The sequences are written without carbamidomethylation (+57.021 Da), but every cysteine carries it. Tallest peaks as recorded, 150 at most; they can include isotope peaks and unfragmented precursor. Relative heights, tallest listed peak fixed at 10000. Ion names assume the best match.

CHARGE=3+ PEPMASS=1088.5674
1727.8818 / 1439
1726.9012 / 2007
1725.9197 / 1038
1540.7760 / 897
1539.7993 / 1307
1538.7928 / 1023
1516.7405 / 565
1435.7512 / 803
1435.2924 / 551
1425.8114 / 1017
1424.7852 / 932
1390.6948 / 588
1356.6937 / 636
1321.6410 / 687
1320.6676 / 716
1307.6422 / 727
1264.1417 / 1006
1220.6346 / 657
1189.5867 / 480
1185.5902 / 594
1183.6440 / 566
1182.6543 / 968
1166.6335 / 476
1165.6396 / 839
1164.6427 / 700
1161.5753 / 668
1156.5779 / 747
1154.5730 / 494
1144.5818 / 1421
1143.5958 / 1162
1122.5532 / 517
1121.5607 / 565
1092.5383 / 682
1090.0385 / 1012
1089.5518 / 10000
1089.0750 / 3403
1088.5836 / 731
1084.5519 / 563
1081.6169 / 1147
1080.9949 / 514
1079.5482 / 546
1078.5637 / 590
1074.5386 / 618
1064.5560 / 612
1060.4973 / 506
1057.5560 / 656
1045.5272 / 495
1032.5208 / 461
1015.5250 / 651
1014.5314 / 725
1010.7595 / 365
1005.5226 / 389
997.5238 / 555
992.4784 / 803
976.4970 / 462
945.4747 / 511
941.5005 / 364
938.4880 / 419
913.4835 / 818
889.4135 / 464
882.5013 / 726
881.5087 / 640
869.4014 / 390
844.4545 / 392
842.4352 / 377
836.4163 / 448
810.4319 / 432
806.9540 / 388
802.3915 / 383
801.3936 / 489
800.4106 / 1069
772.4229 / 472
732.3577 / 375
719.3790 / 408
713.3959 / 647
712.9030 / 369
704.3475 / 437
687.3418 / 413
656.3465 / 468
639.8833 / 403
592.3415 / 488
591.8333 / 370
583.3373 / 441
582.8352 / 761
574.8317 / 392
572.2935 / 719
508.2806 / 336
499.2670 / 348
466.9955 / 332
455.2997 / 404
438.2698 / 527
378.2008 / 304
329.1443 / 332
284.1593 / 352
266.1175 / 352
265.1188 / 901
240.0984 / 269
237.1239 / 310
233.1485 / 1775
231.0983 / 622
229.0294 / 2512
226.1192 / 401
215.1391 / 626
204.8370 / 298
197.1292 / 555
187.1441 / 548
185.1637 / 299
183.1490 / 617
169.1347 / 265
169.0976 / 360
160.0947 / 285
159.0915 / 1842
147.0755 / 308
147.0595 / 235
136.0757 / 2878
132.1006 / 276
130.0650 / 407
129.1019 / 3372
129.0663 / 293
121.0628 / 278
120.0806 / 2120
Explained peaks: y1 = 132.1006; y2 = 233.1485; y14 = 1538.7928; y24++ = 1356.6937; b4 = 455.2997; b8 = 881.5087; b10 = 1081.6169; b11 = 1182.6543; b11++ = 591.8333; b13 = 1424.7852; b13++ = 712.9030; b15 = 1725.9197; y2-H2O = 215.1391; y3-H2O = 378.2008; y9-H2O = 1005.5226; y18-H2O++ = 1032.5208; b4-NH3 = 438.2698; b11-H2O = 1164.6427; b11-NH3 = 1165.6396; b11-H2O++ = 582.8352; imm. Y = 136.0757; imm. W = 159.0915; imm. W M+1 = 160.0947; b11-H2O++ M+1 = 583.3373; b11-NH3 M+1 = 1166.6335; y14 M+1 = 1539.7993
Sequence: KIVNPTLDSLTLEWDPPSHPNGILTEYTL
How sure: 90%
PTMs: none
Chemical formula: C149H231N35O47
Theoretical neutral mass: 3262.6762 Da
Precursor error: +1.3 ppm
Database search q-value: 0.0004
Protein's organism: Homo sapiens
Neutral mass: 3262.680 Da

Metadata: Species: Homo sapiens. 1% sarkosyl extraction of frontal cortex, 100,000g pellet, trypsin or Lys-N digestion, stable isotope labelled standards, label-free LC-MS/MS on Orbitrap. Recorded for this sample: material: frontal cortex; clinical group: Alzheimer's disease. The proteins had been digested by Lys-N. These are HCD spectra acquired on Orbitrap Eclipse.